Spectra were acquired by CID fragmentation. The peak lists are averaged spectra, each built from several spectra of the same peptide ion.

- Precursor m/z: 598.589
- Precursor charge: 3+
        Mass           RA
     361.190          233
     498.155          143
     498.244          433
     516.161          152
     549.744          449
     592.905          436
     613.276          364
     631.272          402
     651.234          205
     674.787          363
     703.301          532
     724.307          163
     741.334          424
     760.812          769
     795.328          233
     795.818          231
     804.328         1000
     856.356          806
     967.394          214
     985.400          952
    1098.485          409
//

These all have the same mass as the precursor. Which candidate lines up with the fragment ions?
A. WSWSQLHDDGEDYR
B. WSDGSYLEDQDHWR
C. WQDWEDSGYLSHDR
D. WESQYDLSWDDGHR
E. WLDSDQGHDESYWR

B (WSDGSYLEDQDHWR). Matched b and y ions by option: 2 for A, 13 for B, 1 for C, 1 for D and 2 for E.

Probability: 99%
Matched peaks:
361.190: y2
498.244: y3
613.276: y4
741.334: y5
856.356: y6
985.400: y7
1098.485: y8
549.744: y8 2+
631.272: y9 2+
674.787: y10 2+
703.301: y11 2+
760.812: y12 2+
804.328: y13 2+
724.307: y5-NH3
967.394: y7-H2O
795.328: y13-H2O 2+
795.818: y13-NH3 2+
592.905: prec-NH3 3+